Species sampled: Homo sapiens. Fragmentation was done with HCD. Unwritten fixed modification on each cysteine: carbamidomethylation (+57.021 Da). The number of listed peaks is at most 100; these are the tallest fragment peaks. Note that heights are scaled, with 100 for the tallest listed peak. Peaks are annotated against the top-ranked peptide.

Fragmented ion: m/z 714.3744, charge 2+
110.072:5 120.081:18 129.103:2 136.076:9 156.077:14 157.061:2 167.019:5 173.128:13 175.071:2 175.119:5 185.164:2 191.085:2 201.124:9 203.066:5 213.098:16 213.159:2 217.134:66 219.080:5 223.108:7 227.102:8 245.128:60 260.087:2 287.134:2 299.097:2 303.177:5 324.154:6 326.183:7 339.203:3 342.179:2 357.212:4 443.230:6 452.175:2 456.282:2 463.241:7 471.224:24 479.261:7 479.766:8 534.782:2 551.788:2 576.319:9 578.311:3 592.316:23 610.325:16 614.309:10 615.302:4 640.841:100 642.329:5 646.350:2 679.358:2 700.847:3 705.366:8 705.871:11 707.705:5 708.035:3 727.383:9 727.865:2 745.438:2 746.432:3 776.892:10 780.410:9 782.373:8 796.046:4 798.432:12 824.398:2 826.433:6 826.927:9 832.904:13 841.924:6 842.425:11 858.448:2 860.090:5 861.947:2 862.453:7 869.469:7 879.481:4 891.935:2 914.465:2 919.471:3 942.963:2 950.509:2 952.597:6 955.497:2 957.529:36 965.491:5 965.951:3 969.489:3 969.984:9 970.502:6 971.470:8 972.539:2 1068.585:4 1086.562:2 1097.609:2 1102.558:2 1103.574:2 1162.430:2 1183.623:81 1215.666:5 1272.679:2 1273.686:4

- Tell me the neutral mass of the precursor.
  1426.734 Da; that is (m/z − 1.00728) times 2.

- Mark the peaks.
  156.08 -> y1; 213.10 -> y2; 326.18 -> y3; 463.24 -> y4; 576.32 -> y5; 746.43 -> y7; 957.53 -> y9; 479.26 -> y9++; 1086.56 -> y10; 1183.62 -> y11; 592.32 -> y11++; 640.84 -> y12++; 245.13 -> b2; 342.18 -> b3; 471.22 -> b4; 1102.56 -> b10; 551.79 -> b10++; 1215.67 -> b11; 1272.68 -> b12; 534.78 -> y10-H2O++; 217.13 -> a2; 443.23 -> a4; 705.37 -> precursor-H2O++; 705.87 -> precursor-NH3++; 227.10 -> int. PE; 324.15 -> int. PPE; 110.07 -> Imm-H; 120.08 -> Imm-F; 479.77 -> y9++ isotope

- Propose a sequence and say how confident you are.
  FPPEPNGILHIGH - confident

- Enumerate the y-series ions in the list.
  y1, y2, y3, y4, y5, y7, y9, y10, y11 and y12.

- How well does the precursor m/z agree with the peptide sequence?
  Expected m/z 714.3751; deviation -1.0 ppm.